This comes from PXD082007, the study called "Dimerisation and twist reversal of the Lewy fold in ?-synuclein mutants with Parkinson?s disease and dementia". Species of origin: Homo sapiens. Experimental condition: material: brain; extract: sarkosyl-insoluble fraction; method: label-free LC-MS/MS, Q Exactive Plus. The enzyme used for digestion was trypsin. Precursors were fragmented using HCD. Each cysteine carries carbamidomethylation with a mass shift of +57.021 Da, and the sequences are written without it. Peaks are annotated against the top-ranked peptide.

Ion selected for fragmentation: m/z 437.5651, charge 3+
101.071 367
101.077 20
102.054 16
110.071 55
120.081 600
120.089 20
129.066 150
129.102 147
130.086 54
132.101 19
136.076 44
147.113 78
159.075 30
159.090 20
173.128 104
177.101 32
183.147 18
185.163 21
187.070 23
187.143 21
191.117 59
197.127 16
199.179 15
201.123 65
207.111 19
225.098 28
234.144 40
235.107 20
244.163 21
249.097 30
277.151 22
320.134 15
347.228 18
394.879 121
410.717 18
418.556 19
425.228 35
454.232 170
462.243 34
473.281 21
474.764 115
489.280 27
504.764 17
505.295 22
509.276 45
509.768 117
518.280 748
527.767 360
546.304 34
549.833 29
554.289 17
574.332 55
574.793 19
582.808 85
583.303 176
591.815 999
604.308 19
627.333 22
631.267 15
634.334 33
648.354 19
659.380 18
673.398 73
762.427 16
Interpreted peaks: y1 +K at 147.113, y6^2 at 425.228, y7^2 +V at 474.764, y8^2 +S at 518.280, y9^2 +F at 591.815, y9^3 at 394.879, y10^2 +A at 627.333, y10^3 at 418.556, b2 +GA at 129.066, y1-H2O at 129.102, y1-NH3 at 130.086, y8-H2O^2 at 509.276, y8-NH3^2 at 509.768, y9-H2O^2 at 582.808, y9-NH3^2 at 583.303, a2 at 101.071, FS-CO internal at 207.111, FS internal at 235.107, imm(F) at 120.081
Candidate peptides:
- GAFSVVRRCMK (0.99)
Modifications: only the fixed ones
Chemical formula: C55H95N19O14S2
Calculated mass: 1309.6747 Da
Error: -1.0 ppm
Explained intensity: 69%
Bonds covered: 6 of 10
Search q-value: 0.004
From protein: Calcium/calmodulin-dependent protein kinase type II subunit delta (CAMK2D, Q13557)
Location: 23-33
Species: Homo sapiens
Stretches of unproven order: V6-M10